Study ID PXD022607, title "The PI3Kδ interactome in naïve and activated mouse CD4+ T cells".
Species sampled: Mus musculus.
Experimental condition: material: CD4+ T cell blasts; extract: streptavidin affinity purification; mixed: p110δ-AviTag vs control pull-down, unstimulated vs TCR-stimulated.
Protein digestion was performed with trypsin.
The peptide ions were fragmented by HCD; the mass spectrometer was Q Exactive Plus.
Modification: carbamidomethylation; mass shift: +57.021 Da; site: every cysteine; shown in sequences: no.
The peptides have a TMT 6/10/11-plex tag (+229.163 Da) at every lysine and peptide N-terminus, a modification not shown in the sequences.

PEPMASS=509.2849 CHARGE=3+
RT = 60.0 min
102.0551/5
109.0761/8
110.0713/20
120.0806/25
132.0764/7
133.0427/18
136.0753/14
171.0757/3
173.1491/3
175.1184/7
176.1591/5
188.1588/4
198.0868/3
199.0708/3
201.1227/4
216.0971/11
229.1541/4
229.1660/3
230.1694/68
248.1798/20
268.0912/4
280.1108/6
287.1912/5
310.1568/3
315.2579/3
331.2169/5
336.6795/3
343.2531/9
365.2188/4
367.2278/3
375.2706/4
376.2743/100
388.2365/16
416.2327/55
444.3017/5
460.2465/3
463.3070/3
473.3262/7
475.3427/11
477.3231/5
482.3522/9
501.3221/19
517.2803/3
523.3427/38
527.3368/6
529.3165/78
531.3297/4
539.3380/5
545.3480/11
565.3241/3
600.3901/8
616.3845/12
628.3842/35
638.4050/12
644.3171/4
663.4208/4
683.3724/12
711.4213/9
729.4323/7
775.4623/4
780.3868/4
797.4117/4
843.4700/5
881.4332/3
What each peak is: 376.2743 [y1 +K]; 523.3427 [y2 +F]; 683.3724 [y3 +C]; 797.4117 [y4 +N]; 287.1912 [b1 +G]; 416.2327 [b2 +E]; 529.3165 [b3 +L]; 628.3842 [b4 +V]; 729.4323 [b5 +T]; 843.4700 [b6 +N]; 780.3868 [y4-NH3]; 881.4332 [y5-NH3]; 711.4213 [b5-H2O]; 388.2365 [a2]; 501.3221 [a3]; 600.3901 [a4]; 198.0868 [internal TN-H2O]; 201.1227 [internal VT]; 216.0971 [internal TN]; 102.0551 [imm. E]; 120.0806 [imm. F]; 133.0427 [imm. C(cam)]; 230.1694 [cleaved tag]
Proposed peptides:
* GELVTNCFK, 0.99
PTMs: only the fixed ones
Chemical formula: C62[13C]8H114N14[15N]2O19S
Mass error: -3.1 ppm
Share of listed intensity explained: 67%
Cleavages seen: 8 of 8
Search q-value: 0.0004
Protein: Cullin-1 (Cul1, Q9WTX6)